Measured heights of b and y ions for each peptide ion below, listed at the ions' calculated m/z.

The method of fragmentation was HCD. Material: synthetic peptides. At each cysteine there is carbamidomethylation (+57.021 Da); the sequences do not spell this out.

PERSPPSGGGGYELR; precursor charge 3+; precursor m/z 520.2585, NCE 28
992.480; 180 = y10
979.459; 65 = b11
922.438; 40 = b10
895.427; 708 = y9
865.416; 133 = b9
808.395; 999 = y8
751.373; 808 = y7
731.358; 473 = y14²⁺
694.352; 507 = y6
692.828; 24 = b14²⁺
666.836; 284 = y13²⁺
637.330; 447 = y5
636.286; 177 = b13²⁺
588.786; 21 = y12²⁺
580.309; 309 = y4
571.765; 81 = b12²⁺
567.289; 73 = b5
545.270; 250 = y11²⁺
496.743; 97 = y10²⁺
490.233; 159 = b11²⁺
470.236; 262 = b4
461.723; 193 = b10²⁺
433.212; 289 = b9²⁺
417.246; 434 = y3
404.701; 357 = y8²⁺
383.204; 103 = b3
376.190; 710 = y7²⁺
347.680; 201 = y6²⁺
332.674; 419 = b6²⁺
319.169; 159 = y5²⁺
290.658; 153 = y4²⁺
288.203; 468 = y2
284.148; 799 = b5²⁺
235.622; 82 = b4²⁺
227.103; 73 = b2
192.106; 12 = b3²⁺
175.119; 129 = y1

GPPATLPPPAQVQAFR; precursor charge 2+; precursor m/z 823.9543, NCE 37
1492.827; 69 = y14
1395.774; 22 = y13
1325.721; 31 = b14
1324.737; 56 = y12
1223.690; 79 = y11
1110.605; 999 = y10
1013.553; 155 = y9
916.500; 106 = y8
819.447; 20 = y7
748.410; 20 = y6
634.356; 3 = b7
620.352; 23 = y5
555.806; 44 = y10²⁺
537.303; 62 = b6
521.283; 30 = y4
507.280; 166 = y9²⁺
458.754; 36 = y8²⁺
424.219; 65 = b5
393.224; 16 = y3
323.171; 93 = b4
322.187; 10 = y2
252.134; 165 = b3
175.119; 28 = y1
155.081; 170 = b2

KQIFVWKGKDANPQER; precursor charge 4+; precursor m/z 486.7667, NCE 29
1014.496; 23 = y9
930.556; 6 = b7
844.449; 7 = y14²⁺
829.380; 28 = y7
802.461; 35 = b6
787.907; 46 = y13²⁺
714.373; 61 = y12²⁺
714.353; 61 = y6
708.393; 85 = b12²⁺
664.839; 149 = y11²⁺
651.372; 221 = b11²⁺
616.382; 135 = b5
615.853; 19 = b10²⁺
605.988; 65 = y15³⁺
571.799; 240 = y10²⁺
563.302; 95 = y14³⁺
558.340; 11 = b9²⁺
547.635; 9 = b14³⁺
529.273; 999 = y4
525.607; 26 = y13³⁺
517.313; 166 = b4
507.752; 201 = y9²⁺
504.949; 23 = b13³⁺
479.241; 16 = y8²⁺
476.585; 17 = y12³⁺
472.598; 35 = b12³⁺
443.562; 46 = y11³⁺
434.584; 28 = b11³⁺
432.220; 164 = y3
415.194; 33 = y7²⁺
381.535; 28 = y10³⁺
370.245; 77 = b3
322.162; 14 = y5²⁺
308.694; 5 = b5²⁺
304.162; 106 = y2
265.140; 839 = y4²⁺
259.160; 4 = b4²⁺
257.161; 24 = b2
175.119; 89 = y1

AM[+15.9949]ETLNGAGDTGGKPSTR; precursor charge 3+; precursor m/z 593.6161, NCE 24
1217.587; 13 = y13
1103.544; 5 = y12
1046.522; 6 = y11
975.485; 29 = y10
854.402; 4 = y17²⁺
803.437; 25 = y8
780.884; 999 = y16²⁺
716.363; 380 = y15²⁺
702.389; 20 = y7
676.297; 16 = b6
665.839; 298 = y14²⁺
609.297; 483 = y13²⁺
562.254; 39 = b5
552.276; 217 = y12²⁺
523.765; 34 = y11²⁺
488.246; 43 = y10²⁺
460.251; 78 = y4
459.736; 5 = y9²⁺
449.170; 65 = b4
402.222; 86 = y8²⁺
351.698; 6 = y7²⁺
348.122; 82 = b3
219.080; 216 = b2
175.119; 5 = y1

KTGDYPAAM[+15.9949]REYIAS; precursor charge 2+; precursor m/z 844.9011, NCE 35
1459.652; 50 = y13
1287.604; 181 = y11
1124.541; 562 = y10
1107.525; 35 = b10
1027.488; 99 = y9
956.451; 82 = y8
885.413; 64 = y7
804.389; 165 = b8
792.380; 118 = b14²⁺
756.861; 143 = b13²⁺
738.378; 182 = y6
733.352; 60 = b7
700.319; 265 = b12²⁺
662.314; 37 = b6
644.306; 45 = y11²⁺
618.788; 110 = b11²⁺
565.262; 515 = b5
562.774; 57 = y10²⁺
554.266; 28 = b10²⁺
453.234; 23 = y4
402.198; 999 = b4
290.171; 21 = y3
287.171; 158 = b3
230.150; 350 = b2
177.087; 132 = y2
106.050; 59 = y1

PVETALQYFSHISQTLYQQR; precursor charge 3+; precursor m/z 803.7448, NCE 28
1670.828; 17 = y13
1507.765; 37 = y12
1360.697; 56 = y11
1273.665; 59 = y10
1156.587; 211 = y19²⁺
1136.606; 157 = y9
1107.053; 999 = y18²⁺
1049.530; 30 = b9
1042.532; 431 = y17²⁺
1023.522; 434 = y8
992.008; 256 = y16²⁺
956.489; 461 = y15²⁺
936.490; 119 = y7
908.467; 74 = b16²⁺
902.462; 60 = b8
899.947; 274 = y14²⁺
851.925; 56 = b15²⁺
835.918; 219 = y13²⁺
808.431; 147 = y6
801.402; 39 = b14²⁺
754.386; 124 = y12²⁺
739.398; 75 = b7
737.372; 55 = b13²⁺
707.383; 97 = y5
693.856; 62 = b12²⁺
680.852; 118 = y11²⁺
637.314; 253 = b11²⁺
611.340; 83 = b6
594.299; 257 = y4
498.256; 186 = b5
431.236; 90 = y3
427.219; 133 = b4
326.171; 328 = b3
303.178; 49 = y2
197.128; 539 = b2
175.119; 49 = y1

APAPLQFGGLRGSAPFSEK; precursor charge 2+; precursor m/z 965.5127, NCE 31
1352.696; 152 = y13
1323.717; 109 = b14
1205.627; 178 = y12
929.994; 149 = y18²⁺
881.468; 113 = y17²⁺
845.949; 999 = y16²⁺
740.881; 51 = y14²⁺
607.309; 277 = y5
450.271; 38 = b5
363.187; 122 = y3
276.155; 38 = y2
240.134; 105 = b3
169.097; 175 = b2
147.113; 55 = y1

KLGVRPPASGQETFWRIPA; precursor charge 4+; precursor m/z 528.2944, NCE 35
963.573; 58 = b10
890.488; 92 = y7
789.441; 427 = y6
734.899; 49 = b14²⁺
674.374; 57 = b18³⁺
661.365; 238 = b13²⁺
661.358; 238 = y18³⁺
642.372; 999 = y5
642.023; 90 = b17³⁺
610.841; 491 = b12²⁺
604.657; 254 = y16³⁺
604.329; 343 = b16³⁺
554.377; 50 = b5
546.320; 575 = b11²⁺
482.290; 211 = b10²⁺
456.293; 234 = y4
453.780; 68 = b9²⁺
441.246; 41 = b13³⁺
410.264; 78 = b8²⁺
395.224; 59 = y6²⁺
300.192; 502 = y3
242.186; 108 = b2
187.108; 709 = y2

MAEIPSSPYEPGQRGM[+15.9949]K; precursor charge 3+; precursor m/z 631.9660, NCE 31
1449.679; 17 = y13
1352.626; 44 = y12
1265.594; 18 = y11
1178.562; 182 = y10
1081.510; 56 = y9
918.446; 95 = y8
881.925; 20 = y16²⁺
846.406; 30 = y15²⁺
789.404; 569 = y7
781.885; 82 = y14²⁺
725.343; 959 = y13²⁺
716.328; 78 = b7
692.351; 44 = y6
676.817; 103 = y12²⁺
635.329; 16 = y5
633.301; 213 = y11²⁺
629.296; 15 = b6
589.785; 315 = y10²⁺
541.258; 23 = y9²⁺
507.271; 20 = y4
459.727; 23 = y8²⁺
445.212; 65 = b4
395.205; 85 = y7²⁺
351.170; 25 = y3
332.127; 999 = b3
294.148; 12 = y2
203.085; 532 = b2
147.113; 120 = y1

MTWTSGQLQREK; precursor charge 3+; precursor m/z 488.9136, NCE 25
1046.559; 30 = y9
945.511; 40 = y8
858.479; 16 = y7
801.458; 6 = y6
673.399; 20 = y5
667.347; 686 = y11²⁺
616.823; 999 = y10²⁺
560.315; 16 = y4
523.783; 327 = y9²⁺
520.222; 4 = b4
473.259; 93 = y8²⁺
432.257; 17 = y3
429.743; 26 = y7²⁺
419.175; 5 = b3
401.233; 3 = y6²⁺
337.203; 5 = y5²⁺
233.095; 144 = b2
147.113; 23 = y1

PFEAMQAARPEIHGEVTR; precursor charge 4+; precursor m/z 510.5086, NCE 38
1037.537; 197 = y9
897.949; 265 = y16²⁺
833.428; 901 = y15²⁺
811.442; 87 = y7
797.910; 634 = y14²⁺
732.389; 921 = y13²⁺
704.307; 324 = b6
698.358; 226 = y6
668.360; 771 = y12²⁺
632.841; 364 = y11²⁺
614.793; 63 = b11²⁺
597.323; 107 = y10²⁺
561.299; 999 = y5
555.955; 77 = y15³⁺
532.275; 142 = y14³⁺
519.272; 131 = y9²⁺
504.278; 170 = y4
501.745; 97 = b9²⁺
445.208; 122 = b4
406.225; 52 = y7²⁺
375.235; 271 = y3
374.171; 162 = b3
349.683; 528 = y6²⁺
276.167; 46 = y2
245.128; 351 = b2
175.119; 677 = y1